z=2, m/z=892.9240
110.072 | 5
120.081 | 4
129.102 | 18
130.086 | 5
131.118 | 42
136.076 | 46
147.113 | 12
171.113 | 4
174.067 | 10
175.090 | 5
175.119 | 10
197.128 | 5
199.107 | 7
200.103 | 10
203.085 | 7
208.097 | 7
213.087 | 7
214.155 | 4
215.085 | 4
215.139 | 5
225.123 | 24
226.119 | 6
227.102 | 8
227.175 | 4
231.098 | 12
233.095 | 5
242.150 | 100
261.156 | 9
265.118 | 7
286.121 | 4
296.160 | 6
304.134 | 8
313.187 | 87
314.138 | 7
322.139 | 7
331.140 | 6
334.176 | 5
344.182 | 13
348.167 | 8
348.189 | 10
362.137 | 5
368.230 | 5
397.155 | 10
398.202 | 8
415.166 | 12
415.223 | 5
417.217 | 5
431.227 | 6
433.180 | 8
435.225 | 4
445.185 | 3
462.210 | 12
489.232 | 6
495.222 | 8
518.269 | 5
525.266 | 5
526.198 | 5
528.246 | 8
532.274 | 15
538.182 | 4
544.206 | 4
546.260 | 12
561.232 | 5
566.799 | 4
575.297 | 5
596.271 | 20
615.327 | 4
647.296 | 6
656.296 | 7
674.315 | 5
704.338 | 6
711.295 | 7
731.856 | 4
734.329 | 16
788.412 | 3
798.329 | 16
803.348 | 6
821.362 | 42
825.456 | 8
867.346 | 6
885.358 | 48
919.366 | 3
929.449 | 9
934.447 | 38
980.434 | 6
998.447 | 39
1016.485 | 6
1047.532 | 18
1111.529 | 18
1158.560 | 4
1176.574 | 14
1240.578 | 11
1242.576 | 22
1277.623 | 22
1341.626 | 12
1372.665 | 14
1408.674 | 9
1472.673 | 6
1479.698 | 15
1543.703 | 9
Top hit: LQAMTEIISSDTM(+15.99)SNK
Est. probability: 99%
Other possibilities: none in contention
Mass error: +0.1 ppm
Protein match: Vacuolar protein sorting-associated protein 51 homolog (LOC118268607, A0A9R0EJZ9)
Species: Spodoptera frugiperda
Order not fixed by the main ion series: L1-Q2
Assignments:
y1-H2O	129.102
y1-NH3	130.086
y1	147.113
internal AM-CO	175.090
internal QA	200.103
internal AM	203.085
internal TE-H2O	213.087
a2	214.155
internal MT-H2O	215.085
b2-NH3	225.123
internal II	227.175
internal TE	231.098
internal MT	233.095
b2	242.150
y2	261.156
internal AMT-H2O	286.121
b3-NH3	296.160
internal AMT	304.134
b3	313.187
internal TEI	344.182
y3	348.189
internal MTE	362.137
y4-CH4SO	431.227
y4	495.222
b5-NH3	528.246
y5-CH4SO	532.274
y5	596.271
y6-CH4SO	647.296
b6	674.315
y6	711.295
y7-CH4SO	734.329
y7	798.329
y8-CH4SO	821.362
y8-H2O	867.346
y8	885.358
y9-CH4SO	934.447
y9-H2O	980.434
y9	998.447
y10-CH4SO	1047.532
y10	1111.529
y11-CH4SO	1176.574
y11	1240.578
y12-CH4SO	1277.623
y12	1341.626
y13	1472.673
y14-CH4SO	1479.698
y14	1543.703

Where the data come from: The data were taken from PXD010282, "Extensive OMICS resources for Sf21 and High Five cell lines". Species listed for the study: Spodoptera frugiperda and Trichoplusia ni. Experimental condition: strain: Sf21; material: cells; extract: tryptic peptides, high pH reversed-phase prefractionated; method: MaxQuant Andromeda peak list, HCD FTMS. Digest: trypsin. Fragment peaks have been charge-reduced to 1+ wherever their charge could be determined.